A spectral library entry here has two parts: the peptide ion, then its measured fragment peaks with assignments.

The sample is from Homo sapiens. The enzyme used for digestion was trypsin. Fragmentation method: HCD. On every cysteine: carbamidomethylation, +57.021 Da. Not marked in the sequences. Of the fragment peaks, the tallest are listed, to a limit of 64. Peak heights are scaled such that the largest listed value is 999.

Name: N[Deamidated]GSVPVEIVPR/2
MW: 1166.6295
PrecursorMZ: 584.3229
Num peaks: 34
141.103 13
145.061 12 a2
159.113 13
169.134 101 internal VP-CO
173.056 51 b2
175.119 19 y1
197.129 70 internal VP
214.082 24
215.067 11
224.067 37
232.093 51 a3
242.077 275 b3-H2O
255.145 29 y2-NH3
260.088 198 b3
272.172 66 y2
284.010 13
313.151 62
326.172 68 internal PVE
331.161 20
341.146 76 b4-H2O
371.241 47 y3
405.248 162 y7^2
411.261 12
439.256 51 internal PVEI
454.782 11 y8^2
484.325 99 y4
538.326 26 internal PVEIV
595.360 11 y5-H2O
613.368 231 y5
676.339 16
712.436 92 y6
809.488 999 y7
904.431 13
908.557 20 y8
Estimated confidence: very high, 99%

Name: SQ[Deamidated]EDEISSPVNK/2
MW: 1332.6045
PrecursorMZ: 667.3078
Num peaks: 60
110.072 96
118.208 30
121.569 28
123.778 33
124.297 31
126.055 50
129.103 138 y1-H2O
129.296 29
130.712 31
136.076 40
145.997 40
147.113 67 y1
154.050 71
166.114 53
169.134 72
171.077 52
175.119 87
181.061 52
189.087 403 a2
213.091 49
216.098 253
217.082 632 b2
226.120 52
244.128 73 y2-NH3
245.076 92 internal ED
261.156 373 y2
294.268 55
299.061 76
309.027 46
311.171 63 internal PVN
312.155 61
328.114 63 b3-H2O
338.183 67
346.123 63 b3
355.069 72
356.108 83 internal Q[Deamidated]ED-H2O
359.027 603
374.118 63 internal Q[Deamidated]ED
429.090 226
443.142 70 b4-H2O
457.278 754 y4
458.273 224
461.149 110 b4
544.309 338 y5
590.195 103 b5
601.290 124
631.342 999 y6
658.304 69 precursor-H2O^2
732.844 118
744.427 548 y7
745.416 88
776.366 109
832.904 130
873.470 297 y8
986.536 72
988.489 368 y9
1101.541 77
1117.541 448 y10
1119.518 92
1188.784 87
Estimated confidence: very high, 99%

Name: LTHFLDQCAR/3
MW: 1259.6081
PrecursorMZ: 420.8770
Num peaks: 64
141.102 282
147.113 186
149.023 127
155.081 183
175.119 508 y1
182.081 122
185.164 161
195.088 175
200.139 131
204.134 162
209.104 127
215.139 233 b2
219.148 101
221.103 102 internal TH-H2O
237.135 144
239.113 546 internal TH
240.170 258
243.133 171
246.156 491 y2
258.620 99
285.133 150 internal HF
292.681 391
310.177 142
334.188 134 b3-H2O
351.201 201
352.198 397 b3
364.194 169 b6^2
367.196 148
381.211 99
386.181 312 internal THF
397.209 104
406.185 999 y3
406.562 99
409.211 158
414.887 427
423.726 108
471.273 205 a4
479.249 106
481.244 143
485.243 98
499.268 313 b4
508.222 99
513.249 146 internal HFLD
517.218 933 y4-NH3
518.211 227
534.244 483 y4
540.294 121
557.752 104
559.774 132
574.270 181 y9^2
612.351 114 b5
614.294 188
628.309 207
632.244 184 y5-NH3
642.232 118
649.269 306 y5
727.383 203 b6
733.355 179
742.414 147
762.354 171 y6
839.473 111
846.444 155
892.388 149 y7-NH3
909.421 342 y7
Estimated confidence: very high, 99%

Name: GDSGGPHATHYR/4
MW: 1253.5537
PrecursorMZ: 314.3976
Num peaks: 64
101.071 140
102.056 153
104.053 117
110.072 999 imm H
112.088 165 imm R-NH3
115.087 143
116.071 133
117.066 94
120.081 109
127.051 592
127.087 100
129.066 87
129.103 609
130.087 203
136.076 255 imm Y
141.103 106
143.118 88
145.061 269 a2
147.113 275
157.061 85
158.092 167 y1-NH3
166.061 53
173.056 97 b2
173.093 153
175.119 882 y1
180.077 282
183.113 115
186.124 299
195.088 85
200.638 220
201.124 584
207.627 88
208.072 132
226.155 97
229.118 267
235.120 195
238.125 137 y3^2
244.166 115
249.164 209
256.152 95
272.173 101
274.129 130
274.188 203
294.485 135 y7^3
296.645 107
305.651 890
332.499 84 y9^3
332.833 134
338.183 183 y2
392.696 316 y6^2
400.268 990
403.233 173
414.249 288
432.234 84
441.723 90
470.235 105
475.244 89 y3
490.239 93
497.321 244
498.245 230 y9^2
529.310 111
576.288 166 y4
647.327 326 y5
784.385 98 y6
Estimated confidence: very high, 99%